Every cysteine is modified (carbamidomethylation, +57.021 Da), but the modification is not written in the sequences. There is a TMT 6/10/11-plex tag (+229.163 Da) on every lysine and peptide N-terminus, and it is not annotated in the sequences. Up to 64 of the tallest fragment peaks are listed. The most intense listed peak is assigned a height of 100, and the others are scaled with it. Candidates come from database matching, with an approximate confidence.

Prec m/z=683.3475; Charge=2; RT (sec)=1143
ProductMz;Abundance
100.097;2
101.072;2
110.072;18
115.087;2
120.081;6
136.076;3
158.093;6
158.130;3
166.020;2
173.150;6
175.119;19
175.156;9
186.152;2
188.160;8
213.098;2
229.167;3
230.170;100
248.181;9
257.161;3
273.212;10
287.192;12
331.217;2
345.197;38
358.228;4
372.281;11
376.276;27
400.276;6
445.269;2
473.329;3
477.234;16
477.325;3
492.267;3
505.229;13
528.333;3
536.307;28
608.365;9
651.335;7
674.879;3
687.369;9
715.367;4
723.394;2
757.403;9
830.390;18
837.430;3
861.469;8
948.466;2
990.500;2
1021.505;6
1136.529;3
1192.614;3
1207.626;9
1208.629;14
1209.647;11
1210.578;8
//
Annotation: 376.276 (y1 +K), 536.307 (y2 +C), 651.335 (y3 +D), 861.469 (y5 +PL), 1021.505 (y6 +C), 345.197 (b1 +D), 505.229 (b2 +C), 715.367 (b4 +PL), 830.390 (b5 +D), 477.234 (a2), 687.369 (a4), 230.170 (tag ion)
Match: DCPLDCK, 99%
Modified residues: only the fixed ones
Monoisotopic mass: 1364.6834 Da
Mass error: -2.2 ppm
Share of listed intensity explained: 53%
Cleavages seen: 5 of 6
Neutral mass: 1364.680 Da
Stretches of unproven order: P3-L4

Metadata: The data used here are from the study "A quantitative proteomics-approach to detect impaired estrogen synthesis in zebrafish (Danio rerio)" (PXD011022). Organism of origin: Danio rerio. Sample details: material: testis; time: 21 days exposure. Protein cleavage by trypsin. Spectrometer: Q Exactive.